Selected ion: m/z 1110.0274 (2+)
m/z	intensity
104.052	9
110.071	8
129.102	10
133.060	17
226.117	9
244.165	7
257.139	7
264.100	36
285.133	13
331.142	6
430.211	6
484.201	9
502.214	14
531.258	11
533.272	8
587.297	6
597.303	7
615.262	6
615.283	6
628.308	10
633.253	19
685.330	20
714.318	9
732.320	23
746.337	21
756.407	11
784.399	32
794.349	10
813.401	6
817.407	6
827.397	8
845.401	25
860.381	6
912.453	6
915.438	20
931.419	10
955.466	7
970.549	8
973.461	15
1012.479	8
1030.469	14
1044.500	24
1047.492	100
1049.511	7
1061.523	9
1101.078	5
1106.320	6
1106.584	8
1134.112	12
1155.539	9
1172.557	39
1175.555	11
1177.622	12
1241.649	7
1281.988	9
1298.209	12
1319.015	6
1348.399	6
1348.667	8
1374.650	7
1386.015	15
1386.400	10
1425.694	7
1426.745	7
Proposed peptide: ISGEDLMVQAQPGVTC(+57.02)LGVMN
Confidence in the match: near certain
PTMs: carbamidomethylation on C16 | Calculated monoisotopic mass: 2218.0432 Da | Share of listed intensity explained: 51% | Bond coverage: 10 of 20
Annotated peaks:
ion	m/z
immonium M	104.05
y1	133.06
int(QP)	226.12
y2	264.10
int(C(+57.02)LG)	331.14
int(MVQA)	430.21
b5-H2O	484.20
b5	502.21
y5	533.27
int(PGVTC(+57.02)L)	628.31
b7	746.34
y7	794.35
a8	817.41
b8-H2O	827.40
b8	845.40
b9	973.46
y10-NH3	1030.47
b10	1044.50
y10	1047.49
b11-NH3	1155.54
b11	1172.56
y11	1175.56
y13	1374.65
b14	1425.69

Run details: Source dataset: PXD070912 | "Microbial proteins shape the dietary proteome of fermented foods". Bead-beating lysis in 5% SDS, S-Trap digestion with trypsin, 1 µg peptides on 75 cm PepMap C18 nanoLC, 140 min gradient, Orbitrap Exploris 480 DDA top-15. Proteolytic enzyme: trypsin. Run on Orbitrap Exploris 480, fragmented with HCD.